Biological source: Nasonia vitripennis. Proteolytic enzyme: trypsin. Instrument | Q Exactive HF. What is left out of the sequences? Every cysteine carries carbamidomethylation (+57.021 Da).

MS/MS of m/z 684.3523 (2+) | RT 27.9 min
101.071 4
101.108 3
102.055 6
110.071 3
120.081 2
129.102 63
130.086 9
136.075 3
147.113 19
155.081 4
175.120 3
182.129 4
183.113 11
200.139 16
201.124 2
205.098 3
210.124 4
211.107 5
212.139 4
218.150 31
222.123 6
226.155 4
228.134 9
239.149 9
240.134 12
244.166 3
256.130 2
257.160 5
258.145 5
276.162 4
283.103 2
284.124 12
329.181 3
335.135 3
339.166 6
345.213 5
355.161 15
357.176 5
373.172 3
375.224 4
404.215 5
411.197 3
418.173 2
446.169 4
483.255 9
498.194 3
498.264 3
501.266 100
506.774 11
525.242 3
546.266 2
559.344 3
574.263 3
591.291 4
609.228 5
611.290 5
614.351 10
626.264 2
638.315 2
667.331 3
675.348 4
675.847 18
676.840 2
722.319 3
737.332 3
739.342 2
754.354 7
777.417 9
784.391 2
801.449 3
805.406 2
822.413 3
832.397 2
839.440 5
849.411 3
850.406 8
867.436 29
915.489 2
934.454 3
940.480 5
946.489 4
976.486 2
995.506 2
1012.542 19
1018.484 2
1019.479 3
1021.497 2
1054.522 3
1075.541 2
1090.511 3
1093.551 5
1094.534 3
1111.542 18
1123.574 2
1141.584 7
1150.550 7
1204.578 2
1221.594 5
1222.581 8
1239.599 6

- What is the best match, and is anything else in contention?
  KQGNYYIPGEAK - confident, 99%

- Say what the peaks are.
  [(101.071, "immonium Q"), (101.108, "a1"), (102.055, "immonium E"), (129.102, "y1-H2O"), (130.086, "y1-NH3"), (136.075, "immonium Y"), (147.113, "y1"), (155.081, "PG internal"), (200.139, "y2-H2O"), (201.124, "y2-NH3"), (218.150, "y2"), (239.149, "b2-H2O"), (240.134, "b2-NH3"), (257.160, "b2"), (284.124, "PGE internal"), (329.181, "y3-H2O"), (335.135, "GNY internal"), (355.161, "PGEA internal"), (404.215, "y4"), (411.197, "b4-NH3"), (483.255, "y5-H2O"), (501.266, "y5"), (574.263, "b5-NH3"), (591.291, "b5"), (614.351, "y6"), (675.348, "parent-H2O^2"), (737.332, "b6-NH3"), (754.354, "b6"), (777.417, "y7"), (839.440, "a7"), (850.406, "b7-NH3"), (867.436, "b7"), (940.480, "y8"), (946.489, "b8-H2O"), (1054.522, "y9"), (1111.542, "y10"), (1150.550, "b10"), (1221.594, "b11"), (1222.581, "y11-NH3"), (1239.599, "y11")]